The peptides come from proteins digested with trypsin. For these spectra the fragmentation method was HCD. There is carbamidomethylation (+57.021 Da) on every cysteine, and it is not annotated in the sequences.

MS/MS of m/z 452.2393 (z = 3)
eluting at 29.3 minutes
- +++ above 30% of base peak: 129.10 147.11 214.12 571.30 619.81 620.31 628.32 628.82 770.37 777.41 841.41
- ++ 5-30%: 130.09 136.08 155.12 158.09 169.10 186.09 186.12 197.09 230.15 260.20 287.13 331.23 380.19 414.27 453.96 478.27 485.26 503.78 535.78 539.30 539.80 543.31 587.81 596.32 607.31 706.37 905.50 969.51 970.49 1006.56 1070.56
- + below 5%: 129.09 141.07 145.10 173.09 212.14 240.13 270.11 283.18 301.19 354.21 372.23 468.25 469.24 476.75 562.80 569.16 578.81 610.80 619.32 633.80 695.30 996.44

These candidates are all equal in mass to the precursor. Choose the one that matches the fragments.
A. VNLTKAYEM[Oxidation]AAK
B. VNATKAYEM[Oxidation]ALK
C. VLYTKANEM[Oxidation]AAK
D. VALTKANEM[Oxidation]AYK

Option B.

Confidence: 99%
Explained peaks:
y1 147.11
y2 260.20
y3 331.23
y4 478.27
y5 607.31
y6 770.37
y7 841.41
y8 969.51
y8(2+) 485.26
y9 1070.56
y9(2+) 535.78
y10(2+) 571.30
y11(2+) 628.32
b2 214.12
y1-H2O 129.10
y1-NH3 130.09
y4-CH4SO 414.27
y5-CH4SO 543.31
y6-CH4SO 706.37
y7-CH4SO 777.41
y8-CH4SO 905.50
y8-NH3(2+) 476.75
y9-CH4SO(2+) 503.78
y10-CH4SO(2+) 539.30
y11-CH4SO(2+) 596.32
y11-H2O(2+) 619.32
y11-NH3(2+) 619.81
b2-NH3 197.09
a2 186.12
AT-CO internal 145.10
NA-CO internal 158.09
AT internal 173.09
NA internal 186.09
TK-H2O internal 212.14
TK internal 230.15
ATK-H2O internal 283.18
NAT internal 287.13
ATK internal 301.19
ATKA internal 372.23
imm. Y 136.08
y10-CH4SO(2+) isotope 539.80
y11-NH3(2+) isotope 620.31
y11(2+) isotope 628.82